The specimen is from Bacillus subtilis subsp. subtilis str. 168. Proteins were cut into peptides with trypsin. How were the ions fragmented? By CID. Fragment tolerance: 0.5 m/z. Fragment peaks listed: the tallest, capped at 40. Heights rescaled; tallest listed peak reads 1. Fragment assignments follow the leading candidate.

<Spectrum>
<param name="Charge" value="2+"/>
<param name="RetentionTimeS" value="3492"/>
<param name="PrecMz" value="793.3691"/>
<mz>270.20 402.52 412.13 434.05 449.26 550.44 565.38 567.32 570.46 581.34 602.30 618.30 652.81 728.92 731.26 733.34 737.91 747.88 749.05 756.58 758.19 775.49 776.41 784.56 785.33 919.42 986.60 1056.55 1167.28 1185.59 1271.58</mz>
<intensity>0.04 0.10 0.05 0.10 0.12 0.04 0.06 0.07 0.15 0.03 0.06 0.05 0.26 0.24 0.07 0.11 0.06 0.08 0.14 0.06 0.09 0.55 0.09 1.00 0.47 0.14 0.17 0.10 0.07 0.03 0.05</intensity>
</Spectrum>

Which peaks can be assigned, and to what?
y4 402.52
y5 +Y 565.38
y10 1056.55
y12 +NT 1271.58
y11-H2O++ 570.46
b3-NH3 412.13
b6-NH3 731.26
precursor-H2O++ 784.56

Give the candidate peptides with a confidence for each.
1. QWNTAM[Oxidation]DASYAIAK, probability 99%

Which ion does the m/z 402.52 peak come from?
The peak at m/z 402.52 is the ion y4, which here means the last 4 residues (AIAK), charge 1+.